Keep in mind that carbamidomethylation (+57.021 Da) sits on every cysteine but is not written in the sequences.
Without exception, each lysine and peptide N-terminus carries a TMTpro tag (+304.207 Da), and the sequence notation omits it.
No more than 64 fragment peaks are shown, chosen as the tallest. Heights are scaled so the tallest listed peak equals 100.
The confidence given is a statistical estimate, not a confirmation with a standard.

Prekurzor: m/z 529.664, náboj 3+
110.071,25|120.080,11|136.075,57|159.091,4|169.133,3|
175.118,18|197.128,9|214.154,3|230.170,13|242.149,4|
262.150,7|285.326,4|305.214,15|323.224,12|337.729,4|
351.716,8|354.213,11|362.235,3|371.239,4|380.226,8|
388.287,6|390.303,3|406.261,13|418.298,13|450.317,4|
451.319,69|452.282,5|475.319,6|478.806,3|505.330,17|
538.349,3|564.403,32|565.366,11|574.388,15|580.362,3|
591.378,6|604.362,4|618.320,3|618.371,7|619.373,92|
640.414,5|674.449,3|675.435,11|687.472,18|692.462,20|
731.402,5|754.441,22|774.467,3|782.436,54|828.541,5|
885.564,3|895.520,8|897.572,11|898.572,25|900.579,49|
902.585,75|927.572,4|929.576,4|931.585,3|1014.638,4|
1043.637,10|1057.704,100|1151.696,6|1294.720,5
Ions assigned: 451.319 (y1), 564.403 (y2), 692.462 (y3), 406.261 (b1), 505.330 (b2), 619.373 (b3), 782.436 (b4), 895.520 (b5), 674.449 (y3-H2O), 675.435 (y3-NH3), 591.378 (a3), 754.441 (a4), 136.075 (Imm-Y), 305.214 (tag ion)
Sequence: TVNYIQLK
Estimated confidence: confident
Calculated monoisotopic mass: 1585.9689 Da | Protein: Twinfilin-2 (Twf2, Q9Z0P5) | Position in protein: 197-204 | Protein's organism: Mus musculus | Measured neutral mass: 1585.970 Da | Order taken from the database: none

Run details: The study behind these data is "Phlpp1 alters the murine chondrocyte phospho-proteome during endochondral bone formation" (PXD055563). Organism: Mus musculus. The sample: material: chondrocytes; extract: total protein (unenriched); fraction: 05. The protease used was trypsin. Tandem mass spectra were obtained on Orbitrap Fusion Lumos.